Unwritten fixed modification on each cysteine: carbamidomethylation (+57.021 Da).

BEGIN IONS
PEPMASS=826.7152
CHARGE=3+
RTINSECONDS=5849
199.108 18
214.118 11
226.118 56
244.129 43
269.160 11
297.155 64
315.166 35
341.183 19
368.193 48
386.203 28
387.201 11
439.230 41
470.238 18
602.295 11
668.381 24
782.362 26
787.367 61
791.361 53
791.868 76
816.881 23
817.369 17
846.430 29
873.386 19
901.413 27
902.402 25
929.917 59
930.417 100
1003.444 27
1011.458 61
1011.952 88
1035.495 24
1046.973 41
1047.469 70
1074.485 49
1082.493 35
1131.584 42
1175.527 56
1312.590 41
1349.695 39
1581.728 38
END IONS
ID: AATAAAYGGYPTAHTATDYGYTQR
Assignment confidence: 0.99
PTMs: none
Molecular formula: C109H156N30O37
Mass error: -0.4 ppm
Matched intensity: 83%
Protein match: Zinc finger RNA-binding protein (ZFR, Q96KR1)
Protein positions: 100-123
Species: Homo sapiens
Stretches of unproven order: A1-T3, G9-Y10, P11-A13, Y19-R24
Peak assignments:
m/z 930.417: y17++ iso1
m/z 1011.952: y18++ iso1
m/z 791.868: y14++ iso1
m/z 1047.469: y19++ iso1
m/z 297.155: b4-H2O+
m/z 1011.458: y18++
m/z 787.367: y6+
m/z 929.917: y17++
m/z 226.118: b3-H2O+
m/z 1175.527: y10+
m/z 791.361: y14++
m/z 1074.485: y9+
m/z 368.193: b5-H2O+
m/z 244.129: b3+
m/z 1046.973: y19++
m/z 1312.590: y11+
m/z 439.230: b6-H2O+
m/z 1581.728: y14+
m/z 315.166: b4+
m/z 1082.493: y20++
m/z 386.203: b5+
m/z 1003.444: y8+
m/z 901.413: y16++
m/z 782.362: y14-H2O++
m/z 902.402: y7+
m/z 199.108: internal-PT
m/z 602.295: b7-H2O+
m/z 387.201: y3-NH3+
m/z 214.118: internal-AAA

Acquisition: The sample analysed here came from Homo sapiens. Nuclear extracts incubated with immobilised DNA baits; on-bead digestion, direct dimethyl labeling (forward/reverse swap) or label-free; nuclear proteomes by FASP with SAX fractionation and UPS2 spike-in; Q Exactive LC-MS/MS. Sample details: strain: K562; treatment: none (nuclear proteome); extract: nuclear extract, FASP digest; method: label-free, SAX fractionation; fraction: SAX pH 8. Fragmentation technique: HCD.